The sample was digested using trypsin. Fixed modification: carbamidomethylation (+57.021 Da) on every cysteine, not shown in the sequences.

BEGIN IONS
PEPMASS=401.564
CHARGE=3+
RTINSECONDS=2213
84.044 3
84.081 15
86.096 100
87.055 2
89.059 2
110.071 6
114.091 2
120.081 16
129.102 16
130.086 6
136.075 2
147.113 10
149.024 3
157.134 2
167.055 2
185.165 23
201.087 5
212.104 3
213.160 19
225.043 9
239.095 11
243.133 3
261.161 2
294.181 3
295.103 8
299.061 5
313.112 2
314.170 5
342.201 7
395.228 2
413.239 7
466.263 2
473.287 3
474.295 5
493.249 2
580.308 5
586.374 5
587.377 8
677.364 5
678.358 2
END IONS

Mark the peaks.
E-H2O immonium = 84.044 | K-NH3 immonium = 84.081 | L/I immonium = 86.096 | N immonium = 87.055 | F immonium = 120.081 | y1-H2O = 129.102 | y1-NH3 = 130.086 | y1 = 147.113 | a2 = 185.165 | internal EA = 201.087 | internal PN = 212.104 | b2 = 213.160 | internal IE = 243.133 | y2 = 294.181 | internal IEA = 314.170 | b3 = 342.201 | y3 = 395.228 | b4 = 413.239 | y4 = 466.263 | y5 = 580.308 | y6 = 677.364

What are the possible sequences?
#1 VIEALPNATFK: 99%

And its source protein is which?
Translation initiation factor IF-1 (infA, P65108, Helicobacter pylori), residues 13 to 23.